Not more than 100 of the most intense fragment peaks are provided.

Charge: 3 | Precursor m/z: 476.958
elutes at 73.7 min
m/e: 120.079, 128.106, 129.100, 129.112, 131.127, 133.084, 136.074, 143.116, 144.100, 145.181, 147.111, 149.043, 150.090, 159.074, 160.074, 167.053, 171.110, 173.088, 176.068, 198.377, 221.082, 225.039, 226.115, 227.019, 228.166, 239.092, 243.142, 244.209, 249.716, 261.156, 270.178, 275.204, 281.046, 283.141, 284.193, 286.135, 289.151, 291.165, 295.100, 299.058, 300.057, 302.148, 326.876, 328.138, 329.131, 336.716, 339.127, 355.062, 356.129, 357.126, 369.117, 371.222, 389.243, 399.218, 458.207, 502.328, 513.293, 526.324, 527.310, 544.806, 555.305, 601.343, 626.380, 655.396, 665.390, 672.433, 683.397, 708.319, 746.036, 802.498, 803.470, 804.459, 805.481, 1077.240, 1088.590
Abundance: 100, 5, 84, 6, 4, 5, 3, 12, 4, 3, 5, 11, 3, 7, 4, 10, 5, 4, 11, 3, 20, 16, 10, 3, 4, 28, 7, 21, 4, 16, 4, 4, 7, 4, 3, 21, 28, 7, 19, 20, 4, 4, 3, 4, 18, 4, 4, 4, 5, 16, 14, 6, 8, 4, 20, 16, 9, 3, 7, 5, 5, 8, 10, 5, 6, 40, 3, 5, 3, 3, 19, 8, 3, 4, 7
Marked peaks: 147.111 is y1 +K | 275.204 is y2 +K | 389.243 is y3 +N | 502.328 is y4 +L | 672.433 is y6 +GL | 336.716 is y6++ | 803.470 is y7 +M | 1088.590 is y10 +GDI | 544.806 is y10++ | 601.343 is y11++ +L | 665.390 is y12++ +K | 228.166 is b2 +VK | 513.293 is b5 +LGD | 626.380 is b6 +I | 129.100 is y1-H2O | 655.396 is y6-NH3
Matches: {"VKLGDIMGLLNKK": "99%"}
Modifications: none | Theoretical neutral mass: 1427.8534 Da | Intensity explained: 28% | Observed mass: 1427.852 Da | Order not fixed by the main ion series: G4-D5, G8-L9

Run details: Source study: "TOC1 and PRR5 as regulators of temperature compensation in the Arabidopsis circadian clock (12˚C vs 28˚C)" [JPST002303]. Organism: Arabidopsis thaliana. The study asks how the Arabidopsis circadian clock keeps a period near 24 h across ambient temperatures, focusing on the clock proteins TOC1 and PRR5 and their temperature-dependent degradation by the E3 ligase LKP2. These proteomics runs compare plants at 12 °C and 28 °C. The digest was prepared with trypsin. For these measurements the instrument was Orbitrap Exploris 480 and fragmentation was done by HCD.